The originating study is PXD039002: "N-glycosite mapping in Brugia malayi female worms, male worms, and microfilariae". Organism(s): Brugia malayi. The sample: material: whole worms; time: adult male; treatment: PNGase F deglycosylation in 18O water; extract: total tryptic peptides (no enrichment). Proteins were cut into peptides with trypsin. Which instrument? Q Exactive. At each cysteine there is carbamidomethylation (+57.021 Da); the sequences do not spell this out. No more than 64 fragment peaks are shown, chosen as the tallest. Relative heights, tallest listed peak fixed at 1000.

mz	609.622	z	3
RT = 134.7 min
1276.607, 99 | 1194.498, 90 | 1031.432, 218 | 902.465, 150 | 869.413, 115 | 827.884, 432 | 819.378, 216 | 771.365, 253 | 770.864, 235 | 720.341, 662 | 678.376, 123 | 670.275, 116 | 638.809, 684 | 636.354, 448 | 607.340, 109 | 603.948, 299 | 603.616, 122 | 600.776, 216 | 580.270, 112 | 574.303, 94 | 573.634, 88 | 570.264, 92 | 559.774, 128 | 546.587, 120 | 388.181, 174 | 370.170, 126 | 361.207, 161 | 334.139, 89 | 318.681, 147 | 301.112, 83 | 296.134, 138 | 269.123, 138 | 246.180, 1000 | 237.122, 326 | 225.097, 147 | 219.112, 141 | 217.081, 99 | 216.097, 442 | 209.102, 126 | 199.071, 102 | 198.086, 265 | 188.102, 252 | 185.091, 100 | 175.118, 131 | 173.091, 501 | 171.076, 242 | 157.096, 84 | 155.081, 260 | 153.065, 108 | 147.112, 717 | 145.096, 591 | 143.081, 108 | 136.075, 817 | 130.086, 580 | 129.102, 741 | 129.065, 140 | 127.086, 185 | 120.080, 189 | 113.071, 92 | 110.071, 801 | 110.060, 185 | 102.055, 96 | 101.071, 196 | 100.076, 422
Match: ATNTYGTSESHAFVDVK
Estimated probability: 0.99
Other contenders: none
Calculated monoisotopic mass: 1825.8483 Da
Intensity explained: 74%
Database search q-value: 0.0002
Peak annotations:
- 246.180: y2
- 136.075: imm(Y)
- 110.071: imm(H)
- 129.102: y1-H2O
- 147.112: y1
- 638.809: y12++
- 720.341: y13++
- 145.096: a2
- 130.086: y1-NH3
- 173.091: b2
- 216.097: internal TN
- 827.884: y15++
- 603.948: parent-NH3+++
- 198.086: internal TN-H2O
- 155.081: b2-H2O
- 771.365: y14++ isotope
- 188.102: internal TN-CO
- 770.864: y14++
- 819.378: y15-NH3++
- 120.080: imm(F)
- 388.181: b4
- 361.207: y3
- 902.465: y8
- 225.097: internal SH
- 219.112: internal AF
- 296.134: internal SHA
- 269.123: b3-H2O
- 559.774: y10++
- 370.170: b4-H2O
- 209.102: internal HA
- 678.376: y6
- 603.616: parent-H2O+++
- 607.340: y5
- 199.071: internal SE-H2O
- 1276.607: y12
- 217.081: internal SE
- 102.055: imm(E)